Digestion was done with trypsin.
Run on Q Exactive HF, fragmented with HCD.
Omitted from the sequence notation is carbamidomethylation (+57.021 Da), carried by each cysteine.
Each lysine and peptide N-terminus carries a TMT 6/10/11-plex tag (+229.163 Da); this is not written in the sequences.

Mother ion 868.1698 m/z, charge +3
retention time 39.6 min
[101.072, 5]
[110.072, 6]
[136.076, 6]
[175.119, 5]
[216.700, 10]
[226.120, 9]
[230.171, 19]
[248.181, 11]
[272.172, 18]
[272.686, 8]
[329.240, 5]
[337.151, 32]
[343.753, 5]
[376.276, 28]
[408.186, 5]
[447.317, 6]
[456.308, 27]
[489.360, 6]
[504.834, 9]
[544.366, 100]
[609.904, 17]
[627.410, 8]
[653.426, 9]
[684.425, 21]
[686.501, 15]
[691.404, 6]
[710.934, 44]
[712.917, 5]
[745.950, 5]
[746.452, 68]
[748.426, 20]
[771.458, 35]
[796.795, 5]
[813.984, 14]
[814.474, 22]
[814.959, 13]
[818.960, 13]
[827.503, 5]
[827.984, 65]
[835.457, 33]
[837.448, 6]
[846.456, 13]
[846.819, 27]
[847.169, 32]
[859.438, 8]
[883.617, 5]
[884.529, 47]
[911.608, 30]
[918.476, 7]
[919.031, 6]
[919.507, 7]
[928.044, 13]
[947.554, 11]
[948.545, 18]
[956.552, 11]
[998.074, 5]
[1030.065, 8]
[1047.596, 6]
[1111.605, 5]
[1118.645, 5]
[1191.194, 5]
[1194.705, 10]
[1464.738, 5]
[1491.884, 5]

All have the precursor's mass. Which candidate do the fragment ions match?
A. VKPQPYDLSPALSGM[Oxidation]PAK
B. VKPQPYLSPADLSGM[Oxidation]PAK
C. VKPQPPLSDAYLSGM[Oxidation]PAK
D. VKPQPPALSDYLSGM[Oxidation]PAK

The answer is VKPQPPLSDAYLSGM[Oxidation]PAK, option C. Matched b and y ions stand at 20 for A, 20 for B, 26 for C and 23 for D.

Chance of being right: 0.99
Assigned peaks:
101.072 → imm. Q
136.076 → imm. Y
226.120 → internal PQ
230.171 → cleaved tag
272.686 → y3++
329.240 → b1
343.753 → b2++
376.276 → y1
447.317 → y2
456.308 → b4++
504.834 → b5++
544.366 → y3
609.904 → b7++
653.426 → b8++
684.425 → y5-CH4SO
686.501 → b2
691.404 → y4
710.934 → b9++
746.452 → b10++
748.426 → y5
771.458 → y6-CH4SO
827.984 → b11++
835.457 → y6
837.448 → y14-H2O++
846.456 → y14++
883.617 → a4
884.529 → b12++
911.608 → b4
919.031 → b13-H2O++
928.044 → b13++
947.554 → b14-H2O++
948.545 → y7
956.552 → b14++
1030.065 → b15++
1111.605 → y8
1118.645 → y9-CH4SO
1491.884 → b10